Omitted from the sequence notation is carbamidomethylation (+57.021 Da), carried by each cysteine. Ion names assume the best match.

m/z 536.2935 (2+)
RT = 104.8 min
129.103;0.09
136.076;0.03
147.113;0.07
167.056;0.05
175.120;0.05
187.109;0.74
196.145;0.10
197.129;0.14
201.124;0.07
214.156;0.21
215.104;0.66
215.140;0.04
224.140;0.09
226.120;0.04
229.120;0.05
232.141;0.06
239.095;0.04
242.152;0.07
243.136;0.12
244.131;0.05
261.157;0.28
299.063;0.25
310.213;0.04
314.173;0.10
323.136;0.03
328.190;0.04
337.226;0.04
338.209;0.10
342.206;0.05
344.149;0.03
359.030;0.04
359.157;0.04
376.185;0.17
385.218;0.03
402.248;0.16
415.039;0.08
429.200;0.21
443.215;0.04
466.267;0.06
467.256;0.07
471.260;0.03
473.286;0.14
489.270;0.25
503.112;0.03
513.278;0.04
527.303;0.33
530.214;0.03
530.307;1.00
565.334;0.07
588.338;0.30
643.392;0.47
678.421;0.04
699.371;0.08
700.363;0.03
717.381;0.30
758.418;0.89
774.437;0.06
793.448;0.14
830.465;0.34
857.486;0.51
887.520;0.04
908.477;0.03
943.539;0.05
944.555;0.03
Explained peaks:
175.120: y1 +R
232.141: y2 +G
402.248: y4 +GI
473.286: y5 +A
530.307: y6 +G
643.392: y7 +I
758.418: y8 +D
857.486: y9 +V
215.104: b2 +DV
314.173: b3 +V
429.200: b4 +D
385.218: y4-NH3
513.278: y6-NH3
187.109: a2
201.124: internal DI-CO
229.120: internal DI
328.190: internal VDI
Possible identities:
* DVVDIGAGIGR (confidence 99%)
Modifications: none; Elemental formula: C45H78N14O16; Precursor error: +0.4 ppm; Matched intensity: 53%; Bonds covered: 8 of 10; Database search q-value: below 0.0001; Neutral mass: 1070.572 Da; Order not shown by the fragments: D1-V2, G8-I9
Further peaks fit a co-eluting peptide: QLLEVLDNK, charge 2, m/z 536.31; its peaks: y1 147.113, b2 242.152, y2 261.157, y3 376.185, y4 489.270, y5 588.338, y6 717.381, y7 830.465

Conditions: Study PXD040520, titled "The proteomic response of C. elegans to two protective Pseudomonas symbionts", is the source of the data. The sample was taken from Caenorhabditis elegans. Recorded for this sample: material: whole body; genotype: wild type; treatment: Pseudomonas lurida MYb11; time: 12 h post L4 (young adult); medium: peptone-free medium plates. Digestion: trypsin. The measurements used Orbitrap Fusion Lumos as the mass spectrometer and HCD for fragmentation.